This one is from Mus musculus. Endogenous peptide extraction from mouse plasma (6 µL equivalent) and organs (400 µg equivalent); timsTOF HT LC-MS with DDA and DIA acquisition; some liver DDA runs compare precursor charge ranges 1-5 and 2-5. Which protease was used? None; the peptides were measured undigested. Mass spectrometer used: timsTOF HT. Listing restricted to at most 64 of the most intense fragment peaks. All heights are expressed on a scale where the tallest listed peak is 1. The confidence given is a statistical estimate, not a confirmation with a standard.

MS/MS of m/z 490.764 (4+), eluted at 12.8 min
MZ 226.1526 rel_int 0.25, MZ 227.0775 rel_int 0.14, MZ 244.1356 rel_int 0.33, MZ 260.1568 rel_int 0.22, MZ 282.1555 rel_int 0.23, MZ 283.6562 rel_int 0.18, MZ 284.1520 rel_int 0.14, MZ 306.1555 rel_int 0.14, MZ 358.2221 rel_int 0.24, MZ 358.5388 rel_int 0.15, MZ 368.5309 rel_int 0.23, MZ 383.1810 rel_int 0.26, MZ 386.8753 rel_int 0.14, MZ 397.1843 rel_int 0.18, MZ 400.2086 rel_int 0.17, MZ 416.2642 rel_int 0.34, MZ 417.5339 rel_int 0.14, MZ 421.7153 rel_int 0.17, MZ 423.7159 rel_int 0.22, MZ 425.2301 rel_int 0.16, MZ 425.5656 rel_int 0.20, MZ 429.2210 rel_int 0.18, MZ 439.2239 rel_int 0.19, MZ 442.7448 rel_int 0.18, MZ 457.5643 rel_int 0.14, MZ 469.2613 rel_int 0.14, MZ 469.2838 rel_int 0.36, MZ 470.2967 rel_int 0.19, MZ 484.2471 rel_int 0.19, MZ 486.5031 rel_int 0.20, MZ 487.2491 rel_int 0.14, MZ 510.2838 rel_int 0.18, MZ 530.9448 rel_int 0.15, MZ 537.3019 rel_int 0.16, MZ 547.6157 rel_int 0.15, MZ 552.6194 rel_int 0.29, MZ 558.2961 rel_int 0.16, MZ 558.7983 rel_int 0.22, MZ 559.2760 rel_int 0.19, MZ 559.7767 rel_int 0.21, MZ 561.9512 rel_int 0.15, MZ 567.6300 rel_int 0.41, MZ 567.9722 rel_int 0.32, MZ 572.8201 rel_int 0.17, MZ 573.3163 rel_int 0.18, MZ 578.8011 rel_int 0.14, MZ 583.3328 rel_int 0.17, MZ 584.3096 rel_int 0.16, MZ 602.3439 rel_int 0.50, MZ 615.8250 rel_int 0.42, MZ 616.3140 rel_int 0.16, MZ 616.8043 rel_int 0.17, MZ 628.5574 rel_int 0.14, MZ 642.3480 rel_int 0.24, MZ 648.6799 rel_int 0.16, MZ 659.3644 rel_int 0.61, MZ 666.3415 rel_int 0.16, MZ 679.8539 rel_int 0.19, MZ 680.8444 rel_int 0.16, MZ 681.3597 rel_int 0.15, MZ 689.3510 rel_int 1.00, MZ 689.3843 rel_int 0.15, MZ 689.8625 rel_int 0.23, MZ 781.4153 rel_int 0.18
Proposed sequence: SRPKNFNRTAEGWRLQ
Assignment confidence: very strong
Formula: C85H134N30O24 | Explained intensity: 43% | Cleavages seen: 9 of 15 | Protein: Proline-rich protein 33 (Prr33, Q8C494) | Neutral mass: 1959.027 Da
Labelled peaks: 689.3510 y11++, 659.3644 y5, 602.3439 y4, 615.8250 y10++, 567.6300 b14+++, 469.2838 b4, 416.2642 y3, 244.1356 b2, 642.3480 y5-NH3, 282.1555 b7+++, 260.1568 y2, 558.7983 y9++, 486.5031 precursor-NH3++++, 679.8539 b12++, 283.6562 b5-NH3++, 583.3328 b5, 421.7153 y7-NH3++, 400.2086 internal GWR, 680.8444 y11-NH3++